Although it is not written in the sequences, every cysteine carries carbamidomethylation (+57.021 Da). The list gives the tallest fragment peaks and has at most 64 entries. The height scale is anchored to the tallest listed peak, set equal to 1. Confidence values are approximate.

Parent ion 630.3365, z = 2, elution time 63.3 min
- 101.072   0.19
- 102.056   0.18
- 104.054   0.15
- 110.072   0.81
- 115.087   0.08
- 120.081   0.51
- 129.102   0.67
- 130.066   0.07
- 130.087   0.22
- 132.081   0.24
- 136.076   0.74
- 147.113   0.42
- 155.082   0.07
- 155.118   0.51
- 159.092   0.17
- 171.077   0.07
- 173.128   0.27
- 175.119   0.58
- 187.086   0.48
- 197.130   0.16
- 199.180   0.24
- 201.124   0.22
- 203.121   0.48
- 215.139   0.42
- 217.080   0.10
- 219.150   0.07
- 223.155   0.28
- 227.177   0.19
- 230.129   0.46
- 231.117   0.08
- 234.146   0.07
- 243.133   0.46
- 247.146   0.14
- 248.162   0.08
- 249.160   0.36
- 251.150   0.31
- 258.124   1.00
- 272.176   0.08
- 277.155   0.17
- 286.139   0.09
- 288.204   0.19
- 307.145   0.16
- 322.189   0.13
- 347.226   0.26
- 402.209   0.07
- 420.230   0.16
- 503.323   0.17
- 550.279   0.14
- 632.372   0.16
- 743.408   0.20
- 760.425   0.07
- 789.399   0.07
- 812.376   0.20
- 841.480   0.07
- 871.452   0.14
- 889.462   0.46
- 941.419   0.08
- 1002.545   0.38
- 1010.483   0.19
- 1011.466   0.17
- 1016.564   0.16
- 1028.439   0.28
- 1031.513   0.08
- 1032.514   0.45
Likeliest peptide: AWIEQEGVTVK
Confidence: 99%
Other candidates: none
PTMs: none
Molecular formula: C57H90N14O18
Error: +2.1 ppm
Backbone bonds with an ion: 7 of 10
Protein match: Annexin A8-like protein 1 (ANXA8L1, Q5VT79)
Taxon: Homo sapiens
Residues whose order the peaks leave open: A1-W2, G7-V8, T9-V10
Fragment matches:
147.113	y1
347.226	y3
503.323	y5
632.372	y6
760.425	y7
889.462	y8
1002.545	y9
258.124	b2
129.102	y1-H2O
130.087	y1-NH3
743.408	y7-NH3
871.452	y8-H2O
230.129	a2
286.139	int. EGV
101.072	Imm-Q
102.056	Imm-E
159.092	Imm-W

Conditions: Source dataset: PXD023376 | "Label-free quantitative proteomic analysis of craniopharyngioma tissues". Source organism: Homo sapiens. Sample details: material: tumor tissue; clinical group: papillary craniopharyngioma. The peptides result from digestion with trypsin. Mass spectrometer: Q Exactive Plus. Fragmentation method: HCD.